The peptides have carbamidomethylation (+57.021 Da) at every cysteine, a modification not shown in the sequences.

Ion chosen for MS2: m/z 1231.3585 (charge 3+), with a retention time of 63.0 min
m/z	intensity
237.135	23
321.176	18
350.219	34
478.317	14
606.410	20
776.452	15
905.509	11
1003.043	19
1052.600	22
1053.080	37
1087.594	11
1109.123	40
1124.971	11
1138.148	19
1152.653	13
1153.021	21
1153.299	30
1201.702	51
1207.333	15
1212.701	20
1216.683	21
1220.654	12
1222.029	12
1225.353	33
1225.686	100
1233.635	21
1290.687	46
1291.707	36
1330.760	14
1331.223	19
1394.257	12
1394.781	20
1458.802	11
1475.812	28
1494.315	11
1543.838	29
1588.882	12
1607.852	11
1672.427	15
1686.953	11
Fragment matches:
- b2, 237.135
- y3, 321.176
- b3, 350.219
- b4, 478.317
- b5, 606.410
- y8, 776.452
- y9, 905.509
- b17++, 1003.043
- b18++, 1052.600
- b19++, 1109.123
- y32+++, 1152.653
- b21++, 1201.702
- parent-H2O+++, 1225.353
- parent-NH3+++, 1225.686
- y13, 1290.687
- b25++, 1394.257
- b26++, 1458.802
- y15, 1475.812
- b27++, 1494.315
- y29++, 1543.838
- y16, 1588.882
- y30++, 1607.852
Candidates:
- VHIKKGELTQEEKELLEVIGKGTVQEAGTLLSSK (90%)
Formula: C162H279N43O54; Intensity explained: 62%; Bonds covered: 12 of 33; Protein: Ankyrin repeat and MYND domain-containing protein 2 (ANKMY2, Q8IV38); Organism: Homo sapiens; Measured neutral mass: 3691.054 Da; Order taken from the database: V1-H2, G6-E17, G20-K21, G22-Q25, G28-L31, S32-K34

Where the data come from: The sample was obtained from Homo sapiens. Enzyme: trypsin. The experiment used HCD for fragmentation.